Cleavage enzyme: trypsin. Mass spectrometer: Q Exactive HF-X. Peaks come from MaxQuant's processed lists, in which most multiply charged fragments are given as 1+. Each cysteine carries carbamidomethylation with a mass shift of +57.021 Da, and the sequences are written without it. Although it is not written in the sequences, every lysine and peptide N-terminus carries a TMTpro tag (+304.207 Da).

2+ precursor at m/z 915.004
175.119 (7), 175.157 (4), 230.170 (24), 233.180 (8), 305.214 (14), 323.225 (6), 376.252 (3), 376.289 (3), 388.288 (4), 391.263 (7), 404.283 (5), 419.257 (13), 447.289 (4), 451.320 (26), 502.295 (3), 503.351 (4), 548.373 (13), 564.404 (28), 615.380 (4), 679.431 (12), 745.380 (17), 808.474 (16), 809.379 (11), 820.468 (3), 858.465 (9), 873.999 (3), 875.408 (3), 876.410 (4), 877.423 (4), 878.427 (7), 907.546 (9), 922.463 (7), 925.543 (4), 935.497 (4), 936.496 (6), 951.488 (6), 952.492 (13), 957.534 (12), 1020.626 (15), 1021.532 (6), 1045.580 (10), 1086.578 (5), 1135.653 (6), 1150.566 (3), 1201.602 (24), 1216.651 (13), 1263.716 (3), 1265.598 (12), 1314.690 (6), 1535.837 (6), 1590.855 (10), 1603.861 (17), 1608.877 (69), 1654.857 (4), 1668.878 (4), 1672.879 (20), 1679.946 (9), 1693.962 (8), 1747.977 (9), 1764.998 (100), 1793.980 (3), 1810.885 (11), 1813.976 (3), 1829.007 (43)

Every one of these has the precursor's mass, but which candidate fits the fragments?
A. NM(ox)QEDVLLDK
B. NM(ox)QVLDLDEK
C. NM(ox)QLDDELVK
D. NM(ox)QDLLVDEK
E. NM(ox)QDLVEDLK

E fits best. Number of matched b and y ions: 6 for A, 6 for B, 6 for C, 8 for D and 14 for E.

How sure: confident
Annotation:
451.320,y1
564.404,y2
679.431,y3
808.474,y4
907.546,y5
1020.626,y6
1135.653,y7
1263.716,y8
419.257,b1
809.379,b4
922.463,b5
1021.532,b6
1150.566,b7
1265.598,b8
502.295,b2-CH4SO
745.380,b4-CH4SO
858.465,b5-CH4SO
957.534,b6-CH4SO
1086.578,b7-CH4SO
1201.602,b8-CH4SO
1314.690,b9-CH4SO
391.263,a1
1829.007,p
305.214,cleaved tag